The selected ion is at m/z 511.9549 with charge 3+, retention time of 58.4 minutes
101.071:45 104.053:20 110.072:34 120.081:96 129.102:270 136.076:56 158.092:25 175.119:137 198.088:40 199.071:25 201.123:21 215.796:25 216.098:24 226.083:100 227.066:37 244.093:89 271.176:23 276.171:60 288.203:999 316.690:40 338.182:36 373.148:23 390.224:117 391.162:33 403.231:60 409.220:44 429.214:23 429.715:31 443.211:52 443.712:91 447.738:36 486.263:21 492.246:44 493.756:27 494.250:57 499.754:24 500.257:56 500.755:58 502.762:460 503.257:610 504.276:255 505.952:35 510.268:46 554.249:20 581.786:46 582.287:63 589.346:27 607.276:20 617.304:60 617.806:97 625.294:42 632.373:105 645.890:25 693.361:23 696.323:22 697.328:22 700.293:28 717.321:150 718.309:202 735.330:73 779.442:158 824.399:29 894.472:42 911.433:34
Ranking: {"ENLVR[Dimethyl]PSLDHLGR": "40%"}
Neutral mass: 1532.843 Da
Explained peaks:
110.07	Imm-H
158.09	y1-NH3
175.12	y1
216.10	a2
226.08	b2-H2O
227.07	b2-NH3
244.09	b2
447.74	y8 2+
505.95	p-H2O 3+
589.35	y10 2+
645.89	y11 2+
693.36	y6-NH3
894.47	y8

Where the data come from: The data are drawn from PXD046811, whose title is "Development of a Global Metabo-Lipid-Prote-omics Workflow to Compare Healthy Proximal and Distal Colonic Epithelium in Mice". This one is from Mus musculus. Sample conditions: genotype: wild type; health: healthy. The sample was digested using trypsin. Note that the data were acquired on Q Exactive HF-X with HCD fragmentation.